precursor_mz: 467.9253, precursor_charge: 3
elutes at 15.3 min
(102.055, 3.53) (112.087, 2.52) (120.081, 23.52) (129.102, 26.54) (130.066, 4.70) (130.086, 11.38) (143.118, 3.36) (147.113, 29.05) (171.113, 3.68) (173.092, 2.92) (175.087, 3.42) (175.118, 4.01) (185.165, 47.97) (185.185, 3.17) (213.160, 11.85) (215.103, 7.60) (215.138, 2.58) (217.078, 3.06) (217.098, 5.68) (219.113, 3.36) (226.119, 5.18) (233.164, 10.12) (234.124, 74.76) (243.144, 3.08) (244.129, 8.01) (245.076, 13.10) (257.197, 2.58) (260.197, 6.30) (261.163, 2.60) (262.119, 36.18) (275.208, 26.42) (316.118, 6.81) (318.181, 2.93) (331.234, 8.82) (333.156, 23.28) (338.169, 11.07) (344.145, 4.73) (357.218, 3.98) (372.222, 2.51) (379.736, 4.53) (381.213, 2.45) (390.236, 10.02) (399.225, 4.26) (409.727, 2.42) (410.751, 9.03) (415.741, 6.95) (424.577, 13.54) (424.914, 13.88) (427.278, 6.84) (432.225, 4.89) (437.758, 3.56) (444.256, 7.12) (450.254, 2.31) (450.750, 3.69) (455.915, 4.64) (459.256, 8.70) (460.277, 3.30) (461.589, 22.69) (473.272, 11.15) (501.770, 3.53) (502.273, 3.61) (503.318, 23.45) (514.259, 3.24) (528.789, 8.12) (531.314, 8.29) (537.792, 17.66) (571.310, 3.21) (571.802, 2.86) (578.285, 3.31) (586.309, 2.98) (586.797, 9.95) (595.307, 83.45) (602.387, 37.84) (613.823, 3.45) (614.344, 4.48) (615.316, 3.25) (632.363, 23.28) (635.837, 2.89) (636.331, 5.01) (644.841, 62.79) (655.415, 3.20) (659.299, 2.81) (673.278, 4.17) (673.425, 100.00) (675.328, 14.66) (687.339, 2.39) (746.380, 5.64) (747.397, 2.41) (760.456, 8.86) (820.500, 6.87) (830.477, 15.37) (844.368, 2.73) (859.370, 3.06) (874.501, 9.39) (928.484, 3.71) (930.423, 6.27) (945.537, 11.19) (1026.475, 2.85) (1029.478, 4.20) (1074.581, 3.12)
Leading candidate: IVDEANKTAEALK
Estimated confidence: firm
Mods: none; Chemical formula: C60H104N16O22; Calculated mass: 1400.7511 Da; Share of listed intensity explained: 38%; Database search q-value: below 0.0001
Identified fragments:
102.055  imm(E)
129.102  y1-18
130.086  y1-17
147.113  y1
185.165  a2
213.160  b2
260.197  y2
331.234  y3
344.145  int. VDE
372.222  y7-17^2+
437.758  y8^2+
460.277  y4
473.272  y9^2+
528.789  y10-18^2+
531.314  y5
537.792  y10^2+
586.797  y11-17^2+
595.307  y11^2+
632.363  y6
635.837  y12-18^2+
636.331  y12-17^2+
644.841  y12^2+
760.456  y7
874.501  y8
945.537  y9
1074.581  y10
Probable co-eluting peptide: NFAVIDKK, 2+, precursor 467.77. Ions: b2 262.119, y2 275.208, b3 333.156, y3 390.236, b4 432.225, y4 503.318, y5 602.387, y6 673.425

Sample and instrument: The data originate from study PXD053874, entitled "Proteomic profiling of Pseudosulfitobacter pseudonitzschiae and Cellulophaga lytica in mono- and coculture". Species listed for the study: Cellulophaga lytica and Pseudosulfitobacter pseudonitzschiae. Sample conditions: material: cells from agar colonies; medium: RMAR agar (1.2% agar). Protein digestion was performed with trypsin. MS/MS on Orbitrap Exploris 480, fragmentation by HCD.